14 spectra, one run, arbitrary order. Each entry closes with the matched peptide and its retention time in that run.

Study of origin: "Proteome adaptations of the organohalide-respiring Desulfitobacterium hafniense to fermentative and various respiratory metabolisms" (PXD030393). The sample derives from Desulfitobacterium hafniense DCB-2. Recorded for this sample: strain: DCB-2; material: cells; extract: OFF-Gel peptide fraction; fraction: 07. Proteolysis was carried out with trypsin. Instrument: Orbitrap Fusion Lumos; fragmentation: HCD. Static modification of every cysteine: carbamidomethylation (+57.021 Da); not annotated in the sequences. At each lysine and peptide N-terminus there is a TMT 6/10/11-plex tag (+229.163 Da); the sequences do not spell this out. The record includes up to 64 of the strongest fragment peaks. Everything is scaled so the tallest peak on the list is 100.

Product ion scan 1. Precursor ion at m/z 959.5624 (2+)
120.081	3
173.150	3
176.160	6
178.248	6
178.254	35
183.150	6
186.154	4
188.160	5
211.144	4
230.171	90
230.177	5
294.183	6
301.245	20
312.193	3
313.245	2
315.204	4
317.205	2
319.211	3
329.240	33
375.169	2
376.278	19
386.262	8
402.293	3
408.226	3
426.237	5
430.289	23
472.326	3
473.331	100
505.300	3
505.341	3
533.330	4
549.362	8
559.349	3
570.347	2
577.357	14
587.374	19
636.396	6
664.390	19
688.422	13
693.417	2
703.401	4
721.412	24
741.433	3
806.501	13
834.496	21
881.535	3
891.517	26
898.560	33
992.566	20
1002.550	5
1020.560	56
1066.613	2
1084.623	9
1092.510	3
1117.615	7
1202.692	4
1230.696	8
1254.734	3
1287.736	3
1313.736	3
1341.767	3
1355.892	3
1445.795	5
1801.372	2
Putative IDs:
- VTFSGLGEPLTNPK, almost certain, 99%
Marked peaks: imm. F (120.08), internal PL-CO (183.15), internal PL (211.14), cleaved tag (230.17), internal PLT-H2O (294.18), a1 (301.25), internal PLT (312.19), b1 (329.24), y1 (376.28), a2 (402.29), internal PLTN (426.24), b2 (430.29), y2 (473.33), y7-H2O++ (505.30), a3 (549.36), b3-H2O (559.35), y3-NH3 (570.35), b3 (577.36), y3 (587.37), a4 (636.40), b4 (664.39), y4 (688.42), a5 (693.42), b5-H2O (703.40), b5 (721.41), a6 (806.50), b6 (834.50), y6-NH3 (881.54), b7 (891.52), y6 (898.56), a8 (992.57), b8-H2O (1002.55), b8 (1020.56), y8-H2O (1066.61), y8 (1084.62), b9 (1117.62), b10 (1230.70), y10 (1254.73), b11-H2O (1313.74), y11 (1341.77), b12 (1445.80)
Recorded at 98.7 min

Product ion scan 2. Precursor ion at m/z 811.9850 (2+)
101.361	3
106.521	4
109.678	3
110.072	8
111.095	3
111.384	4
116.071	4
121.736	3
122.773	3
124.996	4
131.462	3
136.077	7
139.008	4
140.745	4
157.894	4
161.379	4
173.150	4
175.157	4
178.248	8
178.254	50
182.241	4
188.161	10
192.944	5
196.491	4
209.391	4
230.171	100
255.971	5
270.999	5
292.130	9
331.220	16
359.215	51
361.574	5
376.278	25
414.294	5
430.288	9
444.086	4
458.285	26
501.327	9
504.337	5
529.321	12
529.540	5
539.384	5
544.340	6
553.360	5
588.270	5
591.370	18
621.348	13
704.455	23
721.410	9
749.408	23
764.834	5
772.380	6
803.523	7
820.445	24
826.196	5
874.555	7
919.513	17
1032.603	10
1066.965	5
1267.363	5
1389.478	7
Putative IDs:
- EVYQAVLSQK, almost certain, 99%
Marked peaks: imm. Y (136.08), cleaved tag (230.17), internal YQ (292.13), a1 (331.22), b1 (359.22), y1 (376.28), a2 (430.29), b2 (458.29), y2 (504.34), y3 (591.37), b3 (621.35), y4 (704.46), a4 (721.41), b4 (749.41), y5 (803.52), b5 (820.45), y6 (874.56), b6 (919.51), b7 (1032.60)
Recorded at 85.4 min

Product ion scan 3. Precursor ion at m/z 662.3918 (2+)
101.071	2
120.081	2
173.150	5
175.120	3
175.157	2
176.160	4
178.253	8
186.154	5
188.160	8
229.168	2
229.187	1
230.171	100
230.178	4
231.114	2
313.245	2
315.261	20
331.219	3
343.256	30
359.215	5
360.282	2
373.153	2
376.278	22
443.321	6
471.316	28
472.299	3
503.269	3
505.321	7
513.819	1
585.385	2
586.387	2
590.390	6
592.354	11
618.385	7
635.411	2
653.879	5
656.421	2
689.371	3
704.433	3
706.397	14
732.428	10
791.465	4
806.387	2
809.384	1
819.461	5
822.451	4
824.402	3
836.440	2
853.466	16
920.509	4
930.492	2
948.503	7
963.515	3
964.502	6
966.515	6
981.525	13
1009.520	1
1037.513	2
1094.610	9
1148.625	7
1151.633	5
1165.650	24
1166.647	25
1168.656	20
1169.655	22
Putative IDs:
- LQFNSEK, almost certain, 99%
Marked peaks: imm. Q (101.07), imm. F (120.08), cleaved tag (230.17), a1 (315.26), b1 (343.26), y1 (376.28), a2 (443.32), b2 (471.32), y2 (505.32), a3 (590.39), y3 (592.35), b3 (618.39), p-NH3++ (653.88), y4-NH3 (689.37), a4 (704.43), y4 (706.40), b4 (732.43), a5 (791.47), b5 (819.46), y5-NH3 (836.44), y5 (853.47), a6 (920.51), b6-H2O (930.49), b6 (948.50), y6-H2O (963.52), y6-NH3 (964.50), y6 (981.53)
Probable second peptide in the scan: TGDFSSVNIR (2+), giving y1 (175.12), b3 (503.27), y7 (822.45), b6 (824.40), b8 (1037.51)
Recorded at 74.5 min

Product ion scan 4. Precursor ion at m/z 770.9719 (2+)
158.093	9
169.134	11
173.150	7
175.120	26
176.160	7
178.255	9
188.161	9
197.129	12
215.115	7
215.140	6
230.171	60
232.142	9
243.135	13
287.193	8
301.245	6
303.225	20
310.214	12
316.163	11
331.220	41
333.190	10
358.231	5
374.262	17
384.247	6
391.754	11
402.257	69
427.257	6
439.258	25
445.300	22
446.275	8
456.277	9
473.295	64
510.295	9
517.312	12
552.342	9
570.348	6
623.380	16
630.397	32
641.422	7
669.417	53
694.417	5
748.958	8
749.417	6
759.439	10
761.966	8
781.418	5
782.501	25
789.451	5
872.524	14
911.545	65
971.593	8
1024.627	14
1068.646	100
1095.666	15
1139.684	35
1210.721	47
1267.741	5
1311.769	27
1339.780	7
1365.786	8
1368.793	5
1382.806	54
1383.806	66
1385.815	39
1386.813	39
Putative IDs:
- TAAPVLEIALTGR, almost certain, 99%
Marked peaks: y1-NH3 (158.09), internal PV-CO (169.13), y1 (175.12), internal PV (197.13), y2-NH3 (215.12), internal LT (215.14), cleaved tag (230.17), y2 (232.14), internal LE (243.14), a1 (303.23), internal PVL (310.21), y3-NH3 (316.16), b1 (331.22), y3 (333.19), a2 (374.26), b2-H2O (384.25), b2 (402.26), internal LEIA (427.26), internal PVLE (439.26), a3 (445.30), y4 (446.28), b3 (473.30), y5 (517.31), b4-H2O (552.34), b4 (570.35), internal PVLEIA (623.38), y6 (630.40), a5 (641.42), b5 (669.42), y7 (759.44), p-H2O++ (761.97), b6 (782.50), y8 (872.52), b7 (911.55), y9 (971.59), b8 (1024.63), y10 (1068.65), b9 (1095.67), y11 (1139.68), y12 (1210.72)
Recorded at 104.9 min

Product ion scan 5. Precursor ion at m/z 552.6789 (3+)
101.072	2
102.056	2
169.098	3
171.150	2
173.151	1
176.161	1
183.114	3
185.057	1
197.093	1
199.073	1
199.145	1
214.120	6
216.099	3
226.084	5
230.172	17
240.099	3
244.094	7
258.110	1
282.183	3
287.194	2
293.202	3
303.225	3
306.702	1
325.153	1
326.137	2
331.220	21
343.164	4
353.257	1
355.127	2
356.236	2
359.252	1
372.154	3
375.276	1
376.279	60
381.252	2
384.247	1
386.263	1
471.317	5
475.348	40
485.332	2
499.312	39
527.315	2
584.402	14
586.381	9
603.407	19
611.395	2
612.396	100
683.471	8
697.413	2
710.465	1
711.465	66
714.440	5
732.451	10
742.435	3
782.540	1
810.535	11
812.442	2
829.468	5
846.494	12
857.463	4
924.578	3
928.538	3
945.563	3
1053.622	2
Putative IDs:
- TPALVVNEQVK, almost certain, 99%
Marked peaks: imm. Q (101.07), imm. E (102.06), internal PA (169.10), internal VV-CO (171.15), internal VV (199.15), internal VN (214.12), internal NE-CO (216.10), internal NE-H2O (226.08), cleaved tag (230.17), internal EQ-H2O (240.10), internal NE (244.09), internal EQ (258.11), internal PAL (282.18), a1 (303.23), internal VNE-H2O (325.15), b1 (331.22), internal VNE (343.16), y1-NH3 (359.25), internal NEQ (372.15), y1 (376.28), internal PALV (381.25), a3 (471.32), y2 (475.35), b3 (499.31), a4 (584.40), y3-NH3 (586.38), y3 (603.41), b4 (612.40), a5 (683.47), b5 (711.47), y4-H2O (714.44), y4 (732.45), a6 (782.54), b6 (810.54), y5-NH3 (829.47), y5 (846.49), b7 (924.58), y6-NH3 (928.54), y6 (945.56), b8 (1053.62)
Recorded at 82.1 min

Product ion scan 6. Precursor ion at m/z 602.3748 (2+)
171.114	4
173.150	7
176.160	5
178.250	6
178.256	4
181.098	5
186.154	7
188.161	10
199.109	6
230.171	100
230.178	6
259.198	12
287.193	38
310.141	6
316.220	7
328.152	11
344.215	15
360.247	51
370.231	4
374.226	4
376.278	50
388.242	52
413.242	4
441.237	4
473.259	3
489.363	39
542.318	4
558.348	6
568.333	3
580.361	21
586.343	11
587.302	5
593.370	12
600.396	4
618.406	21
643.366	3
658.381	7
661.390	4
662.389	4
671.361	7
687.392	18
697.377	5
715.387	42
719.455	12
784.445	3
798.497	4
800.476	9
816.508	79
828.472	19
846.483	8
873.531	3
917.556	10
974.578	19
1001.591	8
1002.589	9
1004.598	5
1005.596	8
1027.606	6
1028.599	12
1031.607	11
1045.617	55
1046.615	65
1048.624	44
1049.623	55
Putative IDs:
- GTPTELK, almost certain, 99%
Marked peaks: internal TP-CO (171.11), internal TP-H2O (181.10), internal TP (199.11), cleaved tag (230.17), a1 (259.20), b1 (287.19), internal PTE-H2O (310.14), internal PTE (328.15), a2 (360.25), b2-H2O (370.23), y1 (376.28), b2 (388.24), internal PTEL (441.24), y2 (489.36), a4 (558.35), b4-H2O (568.33), b4 (586.34), p-H2O++ (593.37), y3-H2O (600.40), y3 (618.41), a5 (687.39), b5-H2O (697.38), b5 (715.39), y4 (719.46), y5-H2O (798.50), a6 (800.48), y5 (816.51), b6 (828.47), y6 (917.56)
Recorded at 64.5 min

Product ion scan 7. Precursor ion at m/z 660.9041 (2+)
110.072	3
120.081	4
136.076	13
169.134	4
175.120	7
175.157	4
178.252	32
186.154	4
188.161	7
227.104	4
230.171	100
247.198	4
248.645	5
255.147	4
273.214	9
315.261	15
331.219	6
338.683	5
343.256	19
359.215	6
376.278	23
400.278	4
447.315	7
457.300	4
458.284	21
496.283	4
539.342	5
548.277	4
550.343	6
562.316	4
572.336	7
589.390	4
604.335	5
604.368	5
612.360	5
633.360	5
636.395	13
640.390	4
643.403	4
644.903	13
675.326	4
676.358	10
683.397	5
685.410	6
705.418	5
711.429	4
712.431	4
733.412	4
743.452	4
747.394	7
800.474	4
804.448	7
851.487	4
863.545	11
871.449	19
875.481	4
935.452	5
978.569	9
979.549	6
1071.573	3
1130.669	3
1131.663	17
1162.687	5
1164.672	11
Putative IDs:
- LAGVDPYK, highly likely, 90%
Marked peaks: imm. Y (136.08), cleaved tag (230.17), a1 (315.26), b1 (343.26), y1 (376.28), y2 (539.34), y3 (636.40), b5 (685.41), y4-H2O (733.41)
Recorded at 80.8 min

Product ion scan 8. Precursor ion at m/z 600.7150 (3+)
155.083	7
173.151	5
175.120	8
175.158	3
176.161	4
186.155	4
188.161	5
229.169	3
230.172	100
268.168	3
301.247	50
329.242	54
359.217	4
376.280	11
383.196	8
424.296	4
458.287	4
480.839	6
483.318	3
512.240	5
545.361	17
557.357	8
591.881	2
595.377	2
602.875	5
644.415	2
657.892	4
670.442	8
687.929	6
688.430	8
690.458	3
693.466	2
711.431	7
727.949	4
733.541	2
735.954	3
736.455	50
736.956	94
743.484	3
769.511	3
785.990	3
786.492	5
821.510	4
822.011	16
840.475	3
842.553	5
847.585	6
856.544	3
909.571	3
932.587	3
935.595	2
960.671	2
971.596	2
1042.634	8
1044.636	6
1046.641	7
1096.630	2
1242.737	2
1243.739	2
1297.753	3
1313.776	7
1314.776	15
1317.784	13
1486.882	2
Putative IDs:
- VPGIDEINKK, almost certain, 99%
Marked peaks: cleaved tag (230.17), internal PGI (268.17), a1 (301.25), b1 (329.24), y1 (376.28), internal PGID (383.20), y3++ (424.30), y4++ (480.84), b3 (483.32), internal PGIDE (512.24), y5++ (545.36), y6++ (602.88), y8++ (687.93), y8++ isotope (688.43), b5 (711.43), y9-NH3++ (727.95), y2 (733.54), y9++ (736.46), b6 (840.48), y3 (847.59), y4 (960.67)
Recorded at 80.8 min

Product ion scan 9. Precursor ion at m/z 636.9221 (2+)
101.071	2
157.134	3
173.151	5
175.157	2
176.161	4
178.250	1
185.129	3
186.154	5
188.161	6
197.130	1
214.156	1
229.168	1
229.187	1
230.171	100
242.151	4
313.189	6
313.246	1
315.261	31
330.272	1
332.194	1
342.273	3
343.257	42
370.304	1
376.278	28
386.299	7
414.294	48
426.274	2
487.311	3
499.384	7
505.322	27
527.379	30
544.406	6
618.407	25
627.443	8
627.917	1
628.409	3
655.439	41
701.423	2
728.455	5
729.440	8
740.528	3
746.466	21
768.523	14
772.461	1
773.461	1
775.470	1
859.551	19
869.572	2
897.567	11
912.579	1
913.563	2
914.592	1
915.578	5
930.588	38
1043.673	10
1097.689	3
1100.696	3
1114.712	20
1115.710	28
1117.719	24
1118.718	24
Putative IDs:
- IALQIEK, almost certain, 99%
Marked peaks: imm. Q (101.07), internal AL-CO (157.13), internal AL (185.13), internal LQ-CO (214.16), cleaved tag (230.17), internal LQ (242.15), internal ALQ (313.19), a1 (315.26), b1 (343.26), y1 (376.28), a2 (386.30), b2 (414.29), internal ALQI (426.27), y2-H2O (487.31), a3 (499.38), y2 (505.32), b3 (527.38), y3 (618.41), a4 (627.44), p-H2O++ (627.92), p-NH3++ (628.41), b4 (655.44), y4-H2O (728.46), y4-NH3 (729.44), a5 (740.53), y4 (746.47), b5 (768.52), y5 (859.55), a6 (869.57), b6 (897.57), y6-H2O (912.58), y6-NH3 (913.56), y6 (930.59)
Recorded at 89.8 min

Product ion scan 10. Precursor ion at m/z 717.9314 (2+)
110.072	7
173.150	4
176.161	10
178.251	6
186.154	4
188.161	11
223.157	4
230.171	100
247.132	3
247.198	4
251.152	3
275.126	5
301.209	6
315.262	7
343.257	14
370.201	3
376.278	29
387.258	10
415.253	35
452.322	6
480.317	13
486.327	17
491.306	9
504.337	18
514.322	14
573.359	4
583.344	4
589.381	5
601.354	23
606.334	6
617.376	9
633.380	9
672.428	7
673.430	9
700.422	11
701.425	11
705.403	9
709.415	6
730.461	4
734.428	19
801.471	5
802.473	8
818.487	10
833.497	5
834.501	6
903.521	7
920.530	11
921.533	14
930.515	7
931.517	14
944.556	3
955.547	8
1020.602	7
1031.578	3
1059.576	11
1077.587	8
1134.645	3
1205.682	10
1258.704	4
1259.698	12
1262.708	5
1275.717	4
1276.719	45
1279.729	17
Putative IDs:
- LHHLVDDK, almost certain, 99%
Marked peaks: imm. H (110.07), cleaved tag (230.17), a1 (315.26), b1 (343.26), y1 (376.28), a2 (452.32), b2 (480.32), y2 (491.31), a3 (589.38), y3 (606.33), b3 (617.38), y4 (705.40), p-NH3++ (709.42), b4 (730.46), y5 (818.49), b6 (944.56), y6 (955.55), b7 (1059.58)
Recorded at 59.8 min

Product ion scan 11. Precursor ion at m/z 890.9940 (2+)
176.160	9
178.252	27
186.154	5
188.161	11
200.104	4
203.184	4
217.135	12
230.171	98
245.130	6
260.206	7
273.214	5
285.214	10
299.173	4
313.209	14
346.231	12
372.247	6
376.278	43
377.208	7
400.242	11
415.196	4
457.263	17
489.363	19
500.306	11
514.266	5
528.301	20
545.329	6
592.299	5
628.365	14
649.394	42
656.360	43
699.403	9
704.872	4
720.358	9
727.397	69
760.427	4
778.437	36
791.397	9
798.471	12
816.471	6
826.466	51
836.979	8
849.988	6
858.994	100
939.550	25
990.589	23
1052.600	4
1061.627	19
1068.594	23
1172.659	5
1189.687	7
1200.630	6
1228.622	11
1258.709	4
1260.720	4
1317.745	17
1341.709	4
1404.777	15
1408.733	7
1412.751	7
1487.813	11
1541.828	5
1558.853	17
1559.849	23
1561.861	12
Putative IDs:
- M[+15.9949]SGAQAVIECLK, almost certain, 99%
Marked peaks: cleaved tag (230.17), internal QAV (299.17), y1 (376.28), b1 (377.21), b2-CH4SO (400.24), b3-CH4SO (457.26), y2 (489.36), b4-CH4SO (528.30), b4 (592.30), y3 (649.39), b5-CH4SO (656.36), b5 (720.36), b6-CH4SO (727.40), y4-H2O (760.43), y4 (778.44), b6 (791.40), b7-CH4SO (826.47), p-CH4SO++ (858.99), b8-CH4SO (939.55), y6 (990.59), y7 (1061.63), b9-CH4SO (1068.59), y8-NH3 (1172.66), y8 (1189.69), b10-CH4SO (1228.62), y9 (1260.72), y10 (1317.75), b11-CH4SO (1341.71), y11 (1404.78)
Recorded at 87.6 min

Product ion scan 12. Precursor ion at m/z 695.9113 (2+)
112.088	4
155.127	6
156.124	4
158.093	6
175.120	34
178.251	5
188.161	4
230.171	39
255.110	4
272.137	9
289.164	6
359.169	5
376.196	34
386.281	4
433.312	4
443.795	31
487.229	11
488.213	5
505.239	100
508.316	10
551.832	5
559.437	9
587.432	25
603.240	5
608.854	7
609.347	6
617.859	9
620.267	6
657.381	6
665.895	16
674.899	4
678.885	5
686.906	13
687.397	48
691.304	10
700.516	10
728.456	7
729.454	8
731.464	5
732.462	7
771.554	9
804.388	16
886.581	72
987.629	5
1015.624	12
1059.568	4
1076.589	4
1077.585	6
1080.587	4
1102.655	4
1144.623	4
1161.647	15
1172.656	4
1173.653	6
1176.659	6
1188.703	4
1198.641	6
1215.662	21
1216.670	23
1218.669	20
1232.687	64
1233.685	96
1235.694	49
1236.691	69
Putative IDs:
- KLADESNR, almost certain, 99%
Marked peaks: imm. R-NH3 (112.09), y1-NH3 (158.09), y1 (175.12), cleaved tag (230.17), y2-NH3 (272.14), y2 (289.16), y3-NH3 (359.17), y3 (376.20), b4++ (443.80), y4-H2O (487.23), y4-NH3 (488.21), y4 (505.24), b5++ (508.32), b6++ (551.83), a1 (559.44), b1 (587.43), y5-NH3 (603.24), b7++ (608.85), y5 (620.27), p-H2O++ (686.91), p-NH3++ (687.40), y6 (691.30), b2 (700.52), b3 (771.55), y7 (804.39), b4 (886.58), a5 (987.63), b5 (1015.62), b6 (1102.66)
Recorded at 49.3 min

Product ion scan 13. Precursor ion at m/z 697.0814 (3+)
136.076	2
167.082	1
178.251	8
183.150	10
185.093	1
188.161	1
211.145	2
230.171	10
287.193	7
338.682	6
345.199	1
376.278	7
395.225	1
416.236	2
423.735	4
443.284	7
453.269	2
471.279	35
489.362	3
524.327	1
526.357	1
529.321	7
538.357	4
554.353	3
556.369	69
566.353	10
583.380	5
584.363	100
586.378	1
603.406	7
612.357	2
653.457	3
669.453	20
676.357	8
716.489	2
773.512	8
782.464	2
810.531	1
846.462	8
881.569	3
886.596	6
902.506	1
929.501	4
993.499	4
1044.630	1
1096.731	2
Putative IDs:
- DALM[+15.9949]LGM[+15.9949]PILGINIK, almost certain, 99%
Marked peaks: cleaved tag (230.17), b1 (345.20), y1 (376.28), b2 (416.24), y2 (489.36), b3 (529.32), y3-NH3 (586.38), y3 (603.41), b4-CH4SO (612.36), b4 (676.36), y4 (716.49), y5 (773.51), b6-CH4SO (782.46), b6 (846.46), y6 (886.60), b7-CH4SO (929.50), b7 (993.50), y8 (1096.73)
Recorded at 115.4 min

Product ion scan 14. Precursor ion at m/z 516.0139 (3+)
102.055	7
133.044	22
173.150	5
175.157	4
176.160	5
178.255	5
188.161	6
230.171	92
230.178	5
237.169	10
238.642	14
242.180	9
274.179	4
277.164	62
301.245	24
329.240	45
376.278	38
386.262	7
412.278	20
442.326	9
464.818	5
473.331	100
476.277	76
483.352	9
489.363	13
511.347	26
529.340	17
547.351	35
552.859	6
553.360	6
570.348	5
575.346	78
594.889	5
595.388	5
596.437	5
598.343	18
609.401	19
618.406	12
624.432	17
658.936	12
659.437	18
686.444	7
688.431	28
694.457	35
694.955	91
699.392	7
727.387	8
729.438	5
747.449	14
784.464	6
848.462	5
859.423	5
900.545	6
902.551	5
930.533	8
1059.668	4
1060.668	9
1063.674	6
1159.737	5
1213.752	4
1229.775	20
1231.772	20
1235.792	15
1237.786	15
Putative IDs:
- VLKEEIK, almost certain, 99%
Marked peaks: imm. E (102.06), cleaved tag (230.17), a1 (301.25), b1 (329.24), y1 (376.28), b2 (442.33), b4++ (464.82), y2 (489.36), b5++ (529.34), y5++ (552.86), y5++ isotope (553.36), y6++ (609.40), y3 (618.41), y4-H2O (729.44), y4 (747.45)
Recorded at 73.9 min